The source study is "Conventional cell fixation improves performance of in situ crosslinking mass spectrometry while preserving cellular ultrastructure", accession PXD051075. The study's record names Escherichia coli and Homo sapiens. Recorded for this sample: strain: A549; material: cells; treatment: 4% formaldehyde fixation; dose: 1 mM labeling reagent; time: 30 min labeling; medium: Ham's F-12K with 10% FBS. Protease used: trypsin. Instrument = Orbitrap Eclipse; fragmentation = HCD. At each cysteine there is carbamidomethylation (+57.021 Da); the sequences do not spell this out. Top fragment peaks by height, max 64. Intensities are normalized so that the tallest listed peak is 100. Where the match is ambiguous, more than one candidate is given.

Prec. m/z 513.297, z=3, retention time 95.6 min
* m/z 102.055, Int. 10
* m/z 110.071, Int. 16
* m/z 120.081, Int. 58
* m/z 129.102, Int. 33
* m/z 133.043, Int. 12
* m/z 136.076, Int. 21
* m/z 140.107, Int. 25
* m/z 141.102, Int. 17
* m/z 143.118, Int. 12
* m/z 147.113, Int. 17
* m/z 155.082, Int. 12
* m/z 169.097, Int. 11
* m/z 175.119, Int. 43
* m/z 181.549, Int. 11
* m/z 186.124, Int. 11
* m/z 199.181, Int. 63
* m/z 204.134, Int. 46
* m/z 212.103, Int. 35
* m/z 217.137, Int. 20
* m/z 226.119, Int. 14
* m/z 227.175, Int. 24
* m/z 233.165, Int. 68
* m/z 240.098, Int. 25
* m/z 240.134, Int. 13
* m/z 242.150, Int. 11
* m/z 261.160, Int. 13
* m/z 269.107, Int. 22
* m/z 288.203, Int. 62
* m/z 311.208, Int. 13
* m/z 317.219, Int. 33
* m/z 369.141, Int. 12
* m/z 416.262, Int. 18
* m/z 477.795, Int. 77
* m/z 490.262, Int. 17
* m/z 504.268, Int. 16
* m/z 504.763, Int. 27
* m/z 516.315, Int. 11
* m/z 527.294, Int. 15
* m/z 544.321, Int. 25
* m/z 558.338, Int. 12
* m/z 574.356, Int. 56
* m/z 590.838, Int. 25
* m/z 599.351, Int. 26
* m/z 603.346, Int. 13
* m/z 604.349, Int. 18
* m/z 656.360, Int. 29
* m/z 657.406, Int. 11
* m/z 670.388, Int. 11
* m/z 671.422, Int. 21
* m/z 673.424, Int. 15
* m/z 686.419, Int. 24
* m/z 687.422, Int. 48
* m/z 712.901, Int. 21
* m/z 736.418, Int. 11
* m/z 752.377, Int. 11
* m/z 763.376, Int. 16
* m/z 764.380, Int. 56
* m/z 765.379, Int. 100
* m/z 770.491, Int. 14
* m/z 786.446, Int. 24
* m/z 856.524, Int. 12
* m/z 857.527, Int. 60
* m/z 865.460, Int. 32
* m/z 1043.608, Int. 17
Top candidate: LLMHGK[Propionyl]EVGSIIGK
Estimated probability: 0.90
Modified residues: propionylation on K6 | Calculated monoisotopic mass: 1536.8698 Da | Explained intensity: 27% | Bond coverage: 10 of 13 | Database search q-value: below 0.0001 | Order not fixed by the main ion series: G5-K6, G9-I11
Matched peaks:
* m/z 102.055, Int. 10 (imm(E))
* m/z 110.071, Int. 16 (imm(H))
* m/z 120.081, Int. 58 (none)
* m/z 129.102, Int. 33 (y1-H2O)
* m/z 133.043, Int. 12 (none)
* m/z 136.076, Int. 21 (none)
* m/z 140.107, Int. 25 (none)
* m/z 141.102, Int. 17 (none)
* m/z 143.118, Int. 12 (none)
* m/z 147.113, Int. 17 (y1)
* m/z 155.082, Int. 12 (none)
* m/z 169.097, Int. 11 (none)
* m/z 175.119, Int. 43 (none)
* m/z 181.549, Int. 11 (none)
* m/z 186.124, Int. 11 (y2-H2O)
* m/z 199.181, Int. 63 (a2)
* m/z 204.134, Int. 46 (y2)
* m/z 212.103, Int. 35 (none)
* m/z 217.137, Int. 20 (none)
* m/z 226.119, Int. 14 (none)
* m/z 227.175, Int. 24 (b2)
* m/z 233.165, Int. 68 (none)
* m/z 240.098, Int. 25 (none)
* m/z 240.134, Int. 13 (none)
* m/z 242.150, Int. 11 (none)
* m/z 261.160, Int. 13 (none)
* m/z 269.107, Int. 22 (none)
* m/z 288.203, Int. 62 (none)
* m/z 311.208, Int. 13 (none)
* m/z 317.219, Int. 33 (y3)
* m/z 369.141, Int. 12 (none)
* m/z 416.262, Int. 18 (none)
* m/z 477.795, Int. 77 (none)
* m/z 490.262, Int. 17 (none)
* m/z 504.268, Int. 16 (none)
* m/z 504.763, Int. 27 (none)
* m/z 516.315, Int. 11 (none)
* m/z 527.294, Int. 15 (none)
* m/z 544.321, Int. 25 (none)
* m/z 558.338, Int. 12 (none)
* m/z 574.356, Int. 56 (y6)
* m/z 590.838, Int. 25 (y11^2)
* m/z 599.351, Int. 26 (none)
* m/z 603.346, Int. 13 (none)
* m/z 604.349, Int. 18 (none)
* m/z 656.360, Int. 29 (y12^2)
* m/z 657.406, Int. 11 (none)
* m/z 670.388, Int. 11 (none)
* m/z 671.422, Int. 21 (none)
* m/z 673.424, Int. 15 (y7)
* m/z 686.419, Int. 24 (none)
* m/z 687.422, Int. 48 (none)
* m/z 712.901, Int. 21 (y13^2)
* m/z 736.418, Int. 11 (b6)
* m/z 752.377, Int. 11 (none)
* m/z 763.376, Int. 16 (none)
* m/z 764.380, Int. 56 (none)
* m/z 765.379, Int. 100 (none)
* m/z 770.491, Int. 14 (none)
* m/z 786.446, Int. 24 (none)
* m/z 856.524, Int. 12 (none)
* m/z 857.527, Int. 60 (none)
* m/z 865.460, Int. 32 (b7)
* m/z 1043.608, Int. 17 (y10)